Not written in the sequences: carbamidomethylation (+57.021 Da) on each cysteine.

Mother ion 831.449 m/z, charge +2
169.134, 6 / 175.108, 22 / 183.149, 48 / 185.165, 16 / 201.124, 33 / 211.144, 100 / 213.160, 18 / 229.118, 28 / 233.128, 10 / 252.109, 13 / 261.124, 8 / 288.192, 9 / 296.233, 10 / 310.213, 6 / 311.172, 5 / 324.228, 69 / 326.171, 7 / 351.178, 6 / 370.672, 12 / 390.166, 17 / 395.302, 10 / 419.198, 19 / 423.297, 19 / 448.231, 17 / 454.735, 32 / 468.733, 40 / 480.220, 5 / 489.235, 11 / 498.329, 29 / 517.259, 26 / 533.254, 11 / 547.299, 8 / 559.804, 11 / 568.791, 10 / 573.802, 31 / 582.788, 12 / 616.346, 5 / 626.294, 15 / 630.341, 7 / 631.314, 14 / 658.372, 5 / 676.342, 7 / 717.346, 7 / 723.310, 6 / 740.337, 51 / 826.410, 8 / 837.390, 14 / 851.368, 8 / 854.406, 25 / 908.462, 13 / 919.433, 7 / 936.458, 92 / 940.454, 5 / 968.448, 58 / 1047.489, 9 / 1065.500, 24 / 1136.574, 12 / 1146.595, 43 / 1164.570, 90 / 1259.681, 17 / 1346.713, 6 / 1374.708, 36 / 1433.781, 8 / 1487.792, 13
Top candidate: VEPYEVHNPVPLIVG - 0.99
Modifications: none
Formula: C78H120N18O22
Calculated mass: 1660.8825 Da
Explained intensity: 51%
Cleavages seen: 11 of 14
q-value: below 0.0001
Neutral mass: 1660.883 Da
Order not shown by the fragments: V1-E2, E5-V6, V14-G15
Fragment assignments: 1164.570 = b10, 324.228 = int PLI, 968.448 = b8, 740.337 = int PYEVHN, 1374.708 = b12, 201.124 = a2, 498.329 = y5, 229.118 = b2, 854.406 = b7, 1065.500 = b9, 175.108 = y2, 423.297 = int VPLI, 390.166 = int EPY, 448.231 = int VHNP, 626.294 = int PYEVH, 631.314 = b11^2, 1487.792 = b13, 582.788 = b10^2, 1136.574 = a10, 489.235 = b4, 533.254 = b9^2, 1047.489 = b9-18, 288.192 = y3, 826.410 = a7, 1433.781 = y13, 717.346 = b6, 326.171 = b3, 1346.713 = a12, 351.178 = int VHN, 310.213 = int VPL, 311.172 = int NPV, 480.220 = int EVHN, 940.454 = a8

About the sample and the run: Data were acquired on peptides that had not been treated with a protease. Source instrument: Q Exactive.